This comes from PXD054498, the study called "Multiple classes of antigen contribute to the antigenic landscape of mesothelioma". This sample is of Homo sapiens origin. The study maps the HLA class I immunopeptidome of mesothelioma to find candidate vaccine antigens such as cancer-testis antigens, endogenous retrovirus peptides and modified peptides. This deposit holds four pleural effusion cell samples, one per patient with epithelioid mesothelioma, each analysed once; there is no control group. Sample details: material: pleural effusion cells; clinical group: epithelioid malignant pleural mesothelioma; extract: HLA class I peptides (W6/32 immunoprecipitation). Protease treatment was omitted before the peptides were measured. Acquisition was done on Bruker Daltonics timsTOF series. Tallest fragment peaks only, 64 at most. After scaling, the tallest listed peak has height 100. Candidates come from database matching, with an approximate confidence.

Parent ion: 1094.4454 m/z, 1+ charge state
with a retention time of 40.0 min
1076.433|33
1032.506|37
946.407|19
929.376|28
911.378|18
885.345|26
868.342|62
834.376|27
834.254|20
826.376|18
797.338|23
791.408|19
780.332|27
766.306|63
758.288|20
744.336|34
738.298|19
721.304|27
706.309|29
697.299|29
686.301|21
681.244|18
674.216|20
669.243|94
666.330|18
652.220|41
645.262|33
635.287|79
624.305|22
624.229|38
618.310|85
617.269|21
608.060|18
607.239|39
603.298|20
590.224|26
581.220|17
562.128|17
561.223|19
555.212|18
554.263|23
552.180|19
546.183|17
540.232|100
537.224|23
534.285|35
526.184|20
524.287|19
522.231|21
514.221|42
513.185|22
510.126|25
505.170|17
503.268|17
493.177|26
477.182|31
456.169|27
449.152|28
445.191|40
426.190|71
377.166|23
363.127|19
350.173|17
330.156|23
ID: YFDENPYF (almost certain)
Formula: C54H63N9O16; Precursor mass error: -1.1 ppm; Share of listed intensity explained: 27%; Bond coverage: 4 of 7; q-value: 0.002; Measured neutral mass: 1093.438 Da; Residues whose order the peaks leave open: Y1-E4
Peaks accounted for: y3 = 426.190 | int. DENP = 456.169 | y4-H2O = 522.231 | y4 = 540.232 | b4 = 555.212 | b5-NH3 = 652.220 | b5 = 669.243 | a6 = 738.298 | b6 = 766.306 | b7-H2O = 911.378 | b7 = 929.376 | prec-H2O = 1076.433